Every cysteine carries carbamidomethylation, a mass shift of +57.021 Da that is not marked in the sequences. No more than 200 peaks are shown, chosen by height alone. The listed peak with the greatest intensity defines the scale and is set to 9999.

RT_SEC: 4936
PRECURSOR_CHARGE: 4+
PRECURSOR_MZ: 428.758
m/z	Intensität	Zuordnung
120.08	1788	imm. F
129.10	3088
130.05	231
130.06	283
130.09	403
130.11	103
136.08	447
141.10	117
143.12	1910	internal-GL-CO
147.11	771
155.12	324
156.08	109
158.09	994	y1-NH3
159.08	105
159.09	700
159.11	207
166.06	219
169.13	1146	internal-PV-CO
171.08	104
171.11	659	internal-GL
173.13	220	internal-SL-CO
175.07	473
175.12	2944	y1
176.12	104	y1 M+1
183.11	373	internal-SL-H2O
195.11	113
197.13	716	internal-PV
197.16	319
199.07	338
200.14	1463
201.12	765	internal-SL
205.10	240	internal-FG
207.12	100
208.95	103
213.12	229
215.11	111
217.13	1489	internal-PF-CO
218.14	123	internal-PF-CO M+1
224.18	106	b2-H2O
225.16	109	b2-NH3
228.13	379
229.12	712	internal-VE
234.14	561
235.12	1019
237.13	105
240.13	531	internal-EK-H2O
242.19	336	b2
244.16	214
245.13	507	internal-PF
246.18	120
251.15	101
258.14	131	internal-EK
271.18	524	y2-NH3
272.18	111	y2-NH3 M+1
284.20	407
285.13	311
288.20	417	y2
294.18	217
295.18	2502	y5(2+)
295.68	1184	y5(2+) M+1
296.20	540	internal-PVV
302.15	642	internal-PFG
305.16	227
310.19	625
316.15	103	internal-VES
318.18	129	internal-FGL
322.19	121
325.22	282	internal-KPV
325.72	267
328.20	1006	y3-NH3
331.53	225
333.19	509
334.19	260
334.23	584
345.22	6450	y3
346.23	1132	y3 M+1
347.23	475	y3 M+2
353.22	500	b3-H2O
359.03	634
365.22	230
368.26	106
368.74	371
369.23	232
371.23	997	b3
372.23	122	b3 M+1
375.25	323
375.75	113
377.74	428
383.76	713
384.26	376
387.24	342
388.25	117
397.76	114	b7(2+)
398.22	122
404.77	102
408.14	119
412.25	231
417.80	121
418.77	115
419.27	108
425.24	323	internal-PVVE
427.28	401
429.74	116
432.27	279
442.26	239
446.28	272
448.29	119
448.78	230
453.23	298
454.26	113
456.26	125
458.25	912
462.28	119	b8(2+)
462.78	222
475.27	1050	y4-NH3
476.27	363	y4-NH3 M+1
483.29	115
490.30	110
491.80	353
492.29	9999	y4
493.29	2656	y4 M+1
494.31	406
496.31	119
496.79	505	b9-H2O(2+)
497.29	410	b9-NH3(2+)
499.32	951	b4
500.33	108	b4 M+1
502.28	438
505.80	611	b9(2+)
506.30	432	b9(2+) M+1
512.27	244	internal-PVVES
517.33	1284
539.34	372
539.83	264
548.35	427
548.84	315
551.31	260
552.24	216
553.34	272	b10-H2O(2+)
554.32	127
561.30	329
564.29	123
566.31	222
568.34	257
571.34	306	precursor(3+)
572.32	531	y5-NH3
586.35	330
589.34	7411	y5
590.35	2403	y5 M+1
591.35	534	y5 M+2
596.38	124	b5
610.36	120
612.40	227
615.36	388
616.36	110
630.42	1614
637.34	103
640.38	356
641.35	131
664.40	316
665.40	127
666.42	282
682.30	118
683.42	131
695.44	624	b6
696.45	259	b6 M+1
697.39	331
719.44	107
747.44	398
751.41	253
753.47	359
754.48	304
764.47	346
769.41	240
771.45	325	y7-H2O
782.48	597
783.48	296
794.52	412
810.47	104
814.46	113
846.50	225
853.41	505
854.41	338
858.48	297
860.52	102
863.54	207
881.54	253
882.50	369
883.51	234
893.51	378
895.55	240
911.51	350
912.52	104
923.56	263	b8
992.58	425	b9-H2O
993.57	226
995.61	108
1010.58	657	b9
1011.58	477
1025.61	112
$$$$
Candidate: KLEKPVVESLPFGLR
P(correct): 99%
PTMs: none | Molecular formula: C80H134N20O21 | Calculated mass: 1711.0032 Da | Matched intensity: 60% | Backbone bonds with an ion: 13 of 14 | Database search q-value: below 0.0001

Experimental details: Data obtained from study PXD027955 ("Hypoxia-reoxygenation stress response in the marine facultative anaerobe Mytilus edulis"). Derived from Mytilus edulis. Conditions of this sample: material: digestive gland mitochondria; extract: phosphoprotein enrichment; treatment: hypoxia-reoxygenation (10 min anoxia, 15 min reoxygenation). The enzyme used for digestion was trypsin. Source instrument: Q Exactive.